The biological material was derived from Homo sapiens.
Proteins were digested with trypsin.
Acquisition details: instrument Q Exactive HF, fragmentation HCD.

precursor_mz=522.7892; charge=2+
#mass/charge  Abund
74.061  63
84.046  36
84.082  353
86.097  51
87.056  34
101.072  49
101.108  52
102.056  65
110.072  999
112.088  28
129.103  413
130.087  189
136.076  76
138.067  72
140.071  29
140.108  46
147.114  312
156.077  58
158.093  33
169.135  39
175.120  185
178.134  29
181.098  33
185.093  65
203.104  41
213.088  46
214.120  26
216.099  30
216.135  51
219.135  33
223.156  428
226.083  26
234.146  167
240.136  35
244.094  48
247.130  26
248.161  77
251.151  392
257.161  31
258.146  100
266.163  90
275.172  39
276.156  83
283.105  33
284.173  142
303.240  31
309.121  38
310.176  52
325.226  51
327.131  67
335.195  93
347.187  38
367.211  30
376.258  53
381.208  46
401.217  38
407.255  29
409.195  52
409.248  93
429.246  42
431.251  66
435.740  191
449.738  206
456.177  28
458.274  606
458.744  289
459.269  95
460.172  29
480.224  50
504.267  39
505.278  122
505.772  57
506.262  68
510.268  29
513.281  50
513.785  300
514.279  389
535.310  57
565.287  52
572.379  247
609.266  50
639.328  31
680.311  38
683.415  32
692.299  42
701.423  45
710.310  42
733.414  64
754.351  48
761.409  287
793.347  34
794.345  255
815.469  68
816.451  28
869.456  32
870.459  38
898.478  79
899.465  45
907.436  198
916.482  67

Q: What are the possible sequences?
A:
  HLRQPEHK | strong

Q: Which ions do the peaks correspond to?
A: 84.046 imm E-H2O | 84.082 imm K-NH3 | 86.097 imm L/I | 101.072 imm Q | 101.108 imm K | 102.056 imm E | 110.072 imm H | 112.088 imm R-NH3 | 129.103 y1-H2O | 130.087 y1-NH3 | 147.114 y1 | 223.156 a2 | 251.151 b2 | 266.163 y2-H2O | 284.173 y2 | 381.208 b6 2+ | 407.255 b3 | 449.738 b7 2+ | 510.268 y4 | 513.785 precursor-H2O 2+ | 514.279 precursor-NH3 2+ | 535.310 b4 | 733.414 a6 | 761.409 b6
Another precursor seems to contribute: HLNDETTSK, charge 2, m/z 522.75; its peaks: 234.146 y2 | 335.195 y3 | 480.224 b4 | 565.287 y5 | 609.266 b5 | 680.311 y6 | 710.310 b6 | 907.436 y8